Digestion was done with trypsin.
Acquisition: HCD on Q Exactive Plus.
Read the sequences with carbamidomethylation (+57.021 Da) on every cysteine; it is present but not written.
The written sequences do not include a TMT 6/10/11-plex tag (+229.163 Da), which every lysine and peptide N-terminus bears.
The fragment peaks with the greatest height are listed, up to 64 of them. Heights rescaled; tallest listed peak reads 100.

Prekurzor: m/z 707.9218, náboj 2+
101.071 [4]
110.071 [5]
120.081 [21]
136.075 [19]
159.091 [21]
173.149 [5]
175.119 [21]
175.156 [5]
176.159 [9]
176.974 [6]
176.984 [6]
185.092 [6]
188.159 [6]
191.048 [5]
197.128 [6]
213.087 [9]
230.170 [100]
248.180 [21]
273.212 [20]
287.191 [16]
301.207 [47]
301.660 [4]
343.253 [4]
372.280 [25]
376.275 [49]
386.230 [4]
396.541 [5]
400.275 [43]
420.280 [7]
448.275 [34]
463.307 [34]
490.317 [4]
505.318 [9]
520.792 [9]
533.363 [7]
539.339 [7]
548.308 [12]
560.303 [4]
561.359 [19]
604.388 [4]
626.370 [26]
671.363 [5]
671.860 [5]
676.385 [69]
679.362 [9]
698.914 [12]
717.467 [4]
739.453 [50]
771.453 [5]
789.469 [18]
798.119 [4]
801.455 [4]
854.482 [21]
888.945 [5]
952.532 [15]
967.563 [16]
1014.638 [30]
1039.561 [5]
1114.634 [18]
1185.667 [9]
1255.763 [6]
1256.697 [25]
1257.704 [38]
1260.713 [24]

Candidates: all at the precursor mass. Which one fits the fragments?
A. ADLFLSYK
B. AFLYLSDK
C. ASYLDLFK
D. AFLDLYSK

D, that is, AFLDLYSK. The matched b and y ions number 9 for A, 8 for B, 4 for C and 14 for D.

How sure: very high, 99%
Peak identities:
376.275 → y1
463.307 → y2
626.370 → y3
739.453 → y4
854.482 → y5
967.563 → y6
1114.634 → y7
301.207 → b1
448.275 → b2
561.359 → b3
676.385 → b4
789.469 → b5
952.532 → b6
1039.561 → b7
771.453 → b5-H2O
273.212 → a1
420.280 → a2
533.363 → a3
698.914 → precursor-H2O++
120.081 → Imm-F
136.075 → Imm-Y
230.170 → intact tag